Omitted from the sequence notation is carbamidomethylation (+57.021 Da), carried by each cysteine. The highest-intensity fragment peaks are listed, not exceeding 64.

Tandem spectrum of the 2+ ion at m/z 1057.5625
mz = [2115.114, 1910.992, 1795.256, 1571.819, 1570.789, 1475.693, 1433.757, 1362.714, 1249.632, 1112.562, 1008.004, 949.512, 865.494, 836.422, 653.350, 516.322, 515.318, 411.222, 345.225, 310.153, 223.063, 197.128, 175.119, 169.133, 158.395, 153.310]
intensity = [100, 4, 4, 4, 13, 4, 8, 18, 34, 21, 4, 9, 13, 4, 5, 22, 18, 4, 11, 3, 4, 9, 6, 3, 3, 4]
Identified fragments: y1 = 175.119 | y3 = 345.225 | y9 = 949.512 | y10 = 1112.562 | y11 = 1249.632 | y12 = 1362.714 | y13 = 1433.757 | y15^2+ = 836.422 | b2 = 197.128 | b8 = 865.494 | a2 = 169.133 | THA internal = 310.153
Proposed sequence: VPVFTHALHYGTAVFEGIR (0.99)
Modifications: none
Theoretical neutral mass: 2113.1109 Da
Precursor mass error: -0.2 ppm
Intensity explained: 42%
Bond coverage: 9 of 18
Protein match: Branched-chain-amino-acid aminotransferase (ilvE1, A0A060HE93)
Location: 23-41
Observed mass: 2113.110 Da

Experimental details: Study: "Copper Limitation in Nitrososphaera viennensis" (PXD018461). This one is from Nitrososphaera viennensis EN76. Conditions of this sample: strain: EN76; material: cells; treatment: copper limitation (TETA chelator); time: 13 days; extract: TRIzol protein extract. For digestion, trypsin was used. Acquisition was done on Q Exactive Plus. Multiply charged fragments may be listed at their singly charged m/z, since the data were charge-deconvoluted.